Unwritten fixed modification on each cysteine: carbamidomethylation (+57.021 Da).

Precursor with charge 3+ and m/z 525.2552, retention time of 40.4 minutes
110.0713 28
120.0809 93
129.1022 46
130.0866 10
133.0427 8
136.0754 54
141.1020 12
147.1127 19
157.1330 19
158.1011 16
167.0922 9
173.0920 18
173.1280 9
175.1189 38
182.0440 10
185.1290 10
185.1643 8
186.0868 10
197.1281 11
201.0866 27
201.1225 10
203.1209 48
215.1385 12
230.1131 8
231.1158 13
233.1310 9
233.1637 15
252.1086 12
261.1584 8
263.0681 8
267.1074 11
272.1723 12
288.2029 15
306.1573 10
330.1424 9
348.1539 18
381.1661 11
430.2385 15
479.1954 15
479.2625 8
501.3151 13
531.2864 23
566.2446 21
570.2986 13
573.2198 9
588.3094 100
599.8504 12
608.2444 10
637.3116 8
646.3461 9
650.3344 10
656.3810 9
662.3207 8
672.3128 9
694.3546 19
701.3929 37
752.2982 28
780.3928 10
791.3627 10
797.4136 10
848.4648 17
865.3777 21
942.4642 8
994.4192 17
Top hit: MVLVHELGSEGCSR
Chance of being right: 99%
Lower-ranked matches: none close
Chemical formula: C64H108N20O22S2 | Theoretical neutral mass: 1572.7388 Da | Precursor mass error: +3.1 ppm | Bond coverage: 8 of 13 | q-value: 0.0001 | Taxon: Nasonia vitripennis | Measured neutral mass: 1572.744 Da | Order taken from the database: M1-V2, L3-V4, G8-S9, G11-S13
Matched peaks: 175.1189 is y1, 479.1954 is y4, 608.2444 is y5, 752.2982 is y7, 865.3777 is y8, 994.4192 is y9, 566.2446 is y10++, 672.3128 is y12++, 231.1158 is b2, 203.1209 is a2, 479.2625 is internal-LVHE, 110.0713 is imm(H), 133.0427 is imm(C(cam))
Further peaks fit a co-eluting peptide: EAFLGTSAPR (2+, m/z 524.77): 201.0866 is b2, 272.1723 is y2, 348.1539 is b3, 430.2385 is y4, 531.2864 is y5, 588.3094 is y6, 701.3929 is y7, 848.4648 is y8

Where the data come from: Material from Nasonia vitripennis was analysed. Proteolysis: trypsin. Acquired on Q Exactive HF.